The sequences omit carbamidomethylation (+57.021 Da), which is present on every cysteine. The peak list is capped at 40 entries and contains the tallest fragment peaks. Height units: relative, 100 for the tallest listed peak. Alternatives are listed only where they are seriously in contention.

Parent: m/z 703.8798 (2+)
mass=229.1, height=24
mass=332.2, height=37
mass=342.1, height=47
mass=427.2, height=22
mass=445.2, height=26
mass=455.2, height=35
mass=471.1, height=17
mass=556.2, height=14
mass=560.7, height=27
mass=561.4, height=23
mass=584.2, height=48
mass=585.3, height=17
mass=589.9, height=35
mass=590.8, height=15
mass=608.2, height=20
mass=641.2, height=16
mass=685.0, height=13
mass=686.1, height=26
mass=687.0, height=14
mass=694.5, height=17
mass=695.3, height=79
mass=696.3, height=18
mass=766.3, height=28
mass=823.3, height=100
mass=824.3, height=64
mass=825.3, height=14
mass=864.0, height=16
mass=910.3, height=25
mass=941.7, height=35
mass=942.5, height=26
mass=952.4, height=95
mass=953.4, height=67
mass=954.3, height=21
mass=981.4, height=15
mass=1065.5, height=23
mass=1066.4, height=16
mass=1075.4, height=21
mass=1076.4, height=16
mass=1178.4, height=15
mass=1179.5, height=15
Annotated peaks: y3 +GQK 332.2, y4 +L 445.2, y5 +Y 608.2, y7 +AS 766.3, y8 +G 823.3, y9 +E 952.4, y10 +I 1065.5, y11 2+ +L 589.9, b2 +VE 229.1, b3 +L 342.1, b4 +I 455.2, b5 +E 584.2, b6 +G 641.2, b10 1075.4, a5 556.2, a4 or y4-H2O 427.2, b5 isotope 585.3, y8 isotope 824.3, y9 isotope 953.4, y10 isotope 1066.4, b10 isotope 1076.4
Candidate peptides:
1. VELIEGASYLGQK, 99%
Mods: none
Theoretical neutral mass: 1405.7453 Da
Mass error: -0.2 ppm
Intensity explained: 64%
Backbone bonds with an ion: 8 of 12
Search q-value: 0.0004
Residues whose order the peaks leave open: V1-E2, A7-S8, G11-K13

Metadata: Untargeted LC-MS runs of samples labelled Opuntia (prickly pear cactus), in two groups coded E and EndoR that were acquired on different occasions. Enzyme: trypsin. The experiment used CID for fragmentation. Low-resolution MS/MS; allow 0.5 m/z on fragment masses.